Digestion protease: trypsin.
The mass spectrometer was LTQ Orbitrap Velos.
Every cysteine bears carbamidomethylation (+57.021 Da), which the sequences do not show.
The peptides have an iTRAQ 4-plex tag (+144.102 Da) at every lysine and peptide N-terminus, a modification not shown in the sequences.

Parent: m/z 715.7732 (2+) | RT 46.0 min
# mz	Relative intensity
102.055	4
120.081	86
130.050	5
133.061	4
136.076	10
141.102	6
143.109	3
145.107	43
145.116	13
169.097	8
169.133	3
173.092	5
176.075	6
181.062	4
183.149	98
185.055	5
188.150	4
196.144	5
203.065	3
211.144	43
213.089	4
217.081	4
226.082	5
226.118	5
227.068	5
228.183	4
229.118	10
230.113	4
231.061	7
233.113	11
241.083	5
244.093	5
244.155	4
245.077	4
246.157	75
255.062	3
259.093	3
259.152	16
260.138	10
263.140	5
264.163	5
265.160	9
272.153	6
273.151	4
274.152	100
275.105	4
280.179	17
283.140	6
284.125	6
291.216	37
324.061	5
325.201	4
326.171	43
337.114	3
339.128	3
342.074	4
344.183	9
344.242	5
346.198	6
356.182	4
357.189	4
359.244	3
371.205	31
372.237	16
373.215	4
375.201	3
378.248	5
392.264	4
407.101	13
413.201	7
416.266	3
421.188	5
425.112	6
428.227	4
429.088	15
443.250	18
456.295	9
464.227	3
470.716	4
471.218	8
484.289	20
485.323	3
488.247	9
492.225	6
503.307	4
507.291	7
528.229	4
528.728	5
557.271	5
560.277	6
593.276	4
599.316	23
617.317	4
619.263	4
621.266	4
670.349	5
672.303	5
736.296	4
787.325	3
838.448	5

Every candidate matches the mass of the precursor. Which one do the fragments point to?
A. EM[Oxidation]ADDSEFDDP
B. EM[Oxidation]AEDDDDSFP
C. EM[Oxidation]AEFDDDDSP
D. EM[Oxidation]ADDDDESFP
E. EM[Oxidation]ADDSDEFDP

B, that is, EM[Oxidation]AEDDDDSFP. b and y ions with a match: 3 for A, 6 for B, 4 for C, 4 for D and 3 for E.

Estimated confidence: high
Fragment assignments: 263.140: y2, 274.152: b1, 421.188: b2, 492.225: b3, 621.266: b4, 736.296: b5, 357.189: b2-64, 428.227: b3-64, 557.271: b4-64, 787.325: b6-64, 246.157: a1, 464.227: a3, 593.276: a4, 102.055: immonium E, 120.081: immonium F